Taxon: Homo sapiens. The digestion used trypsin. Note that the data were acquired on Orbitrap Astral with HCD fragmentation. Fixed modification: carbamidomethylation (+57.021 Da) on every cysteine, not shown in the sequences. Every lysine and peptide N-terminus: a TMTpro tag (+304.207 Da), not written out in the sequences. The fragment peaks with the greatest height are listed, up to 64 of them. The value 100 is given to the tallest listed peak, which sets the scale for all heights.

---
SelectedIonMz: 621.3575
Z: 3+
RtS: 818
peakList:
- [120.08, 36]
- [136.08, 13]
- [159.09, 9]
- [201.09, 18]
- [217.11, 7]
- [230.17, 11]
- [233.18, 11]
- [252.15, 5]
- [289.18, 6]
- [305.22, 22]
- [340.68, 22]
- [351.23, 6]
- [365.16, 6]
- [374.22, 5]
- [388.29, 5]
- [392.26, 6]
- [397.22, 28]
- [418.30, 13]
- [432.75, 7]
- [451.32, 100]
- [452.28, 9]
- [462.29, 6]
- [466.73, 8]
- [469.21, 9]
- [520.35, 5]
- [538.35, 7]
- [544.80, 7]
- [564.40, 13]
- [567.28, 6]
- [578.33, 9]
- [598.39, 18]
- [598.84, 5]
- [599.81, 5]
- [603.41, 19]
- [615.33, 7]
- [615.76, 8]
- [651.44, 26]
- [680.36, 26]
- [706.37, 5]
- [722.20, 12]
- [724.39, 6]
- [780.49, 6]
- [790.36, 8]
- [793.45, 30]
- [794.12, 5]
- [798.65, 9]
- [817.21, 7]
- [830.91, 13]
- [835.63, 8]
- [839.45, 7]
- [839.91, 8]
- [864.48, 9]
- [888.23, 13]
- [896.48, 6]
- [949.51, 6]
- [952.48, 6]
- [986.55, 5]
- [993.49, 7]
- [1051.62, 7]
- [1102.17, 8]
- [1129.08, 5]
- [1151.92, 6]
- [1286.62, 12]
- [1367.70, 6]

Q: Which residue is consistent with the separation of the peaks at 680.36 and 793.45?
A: Subtraction gives 113.09, which matches the residue mass of leucine or isoleucine (L/I) (113.08).

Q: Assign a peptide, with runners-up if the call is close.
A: DM[+15.9949]LLAEAFSLK [near certain, 99%]

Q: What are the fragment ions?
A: 451.32 is y(1); 120.08 is immonium F; 793.45 is b(4); 680.36 is b(3); 651.44 is y(3); 305.22 is tag ion; 564.40 is y(2); 864.48 is b(5); 1051.62 is y(7)-H2O; 567.28 is b(2); 780.49 is y(4)-H2O

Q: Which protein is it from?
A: Unconventional myosin-XVIIIa (MYO18A, Q92614), residues 1489 to 1499.

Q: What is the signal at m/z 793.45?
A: The ion observed at m/z 793.45 is b(4). It represents the first 4 residues (DMLL), charge 1+.

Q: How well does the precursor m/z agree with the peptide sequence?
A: Since the calculated m/z is 621.3578, the error works out to -0.5 ppm.

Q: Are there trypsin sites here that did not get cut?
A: No.